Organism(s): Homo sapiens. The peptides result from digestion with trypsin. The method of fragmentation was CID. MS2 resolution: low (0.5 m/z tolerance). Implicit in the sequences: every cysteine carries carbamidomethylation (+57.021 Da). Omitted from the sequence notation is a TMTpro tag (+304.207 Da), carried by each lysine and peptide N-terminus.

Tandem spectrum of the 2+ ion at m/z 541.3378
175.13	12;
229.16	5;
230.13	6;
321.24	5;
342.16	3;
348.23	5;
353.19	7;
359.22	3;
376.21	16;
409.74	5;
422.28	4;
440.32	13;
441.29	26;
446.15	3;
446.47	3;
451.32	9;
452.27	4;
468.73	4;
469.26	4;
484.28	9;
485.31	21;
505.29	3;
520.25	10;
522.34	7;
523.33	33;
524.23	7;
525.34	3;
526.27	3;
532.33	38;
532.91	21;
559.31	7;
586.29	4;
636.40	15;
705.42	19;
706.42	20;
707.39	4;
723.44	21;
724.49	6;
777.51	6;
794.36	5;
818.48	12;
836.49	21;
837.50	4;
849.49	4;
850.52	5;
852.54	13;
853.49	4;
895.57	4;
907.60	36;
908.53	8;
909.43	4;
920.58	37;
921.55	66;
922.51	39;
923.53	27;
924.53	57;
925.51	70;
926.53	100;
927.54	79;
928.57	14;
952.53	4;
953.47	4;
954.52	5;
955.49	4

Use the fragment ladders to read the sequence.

Precursor: m/z 541.3378; charge: 2+; neutral mass: 1080.661 Da.

Start at 19.018 (water plus a proton) and follow the y series from the C-terminus:
y1 175.13: +156.11 = R
y3 359.22: +184.09 = a gap, perhaps A + L/I, or P + S
y5 559.31: +200.09 = a gap, perhaps A + E, or L/I + S, or T + V
y6 706.42: +147.11 = F
Difference between MH+ and the last y ion: 375.25 = A with the terminal +304.21

The b ions, taken from the N-terminus, build up from a proton (1.007):
b1 376.21: +375.20 = A with the terminal +304.21
b2 523.33: +147.12 = F
b3 636.40: +113.07 = L/I
b4 723.44: +87.04 = S
b5 836.49: +113.05 = L/I
b6 907.60: +71.11 = A
Delta mass, final b ion to full peptide (MH+ minus water): 156.06 = R

The spectrum is assigned to AFLSLAR, calculated mass 1080.662 Da. The steps do not tell L from I, so the letters chosen there are not shown by the ladders.

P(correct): 99%
Identified fragments: y1 at 175.13, y2-NH3 at 229.16, y3-NH3 at 342.16, a1 at 348.23, y3 at 359.22, b1 at 376.21, b2-H2O at 505.29, b2 at 523.33, b2 13C at 524.23, prec-H2O^2+ at 532.33, y5 at 559.31, b3 at 636.40, b4-H2O at 705.42, y6 at 706.42, y6 13C at 707.39, b4 at 723.44, b4 13C at 724.49, b5-H2O at 818.48, b5 at 836.49, b5 13C at 837.50, b6 at 907.60, b6 13C at 908.53